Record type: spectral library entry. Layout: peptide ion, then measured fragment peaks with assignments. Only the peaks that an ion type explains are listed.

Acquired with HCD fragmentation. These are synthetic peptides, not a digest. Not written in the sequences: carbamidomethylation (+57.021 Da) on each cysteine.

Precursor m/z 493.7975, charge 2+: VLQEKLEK
101.071   5% immonium Q
129.102   6% y1-H2O
130.086   4% y1-NH3
147.113   20% y1
185.165   64% a2
213.160   46% b2
258.108   4% int. QE
276.155   6% y2
341.219   8% b3
378.716   15% y6-H2O++
379.209   12% y6-NH3++
387.722   27% y6++
389.239   5% y3
444.263   67% y7++
470.261   4% b4
484.793   13% p-H2O++
485.287   15% p-NH3++
517.334   6% y4
646.377   22% y5
711.442   4% b6
756.426   11% y6-H2O
757.409   15% y6-NH3
774.436   100% y6
840.483   15% b7
887.519   17% y7
P(correct): 99%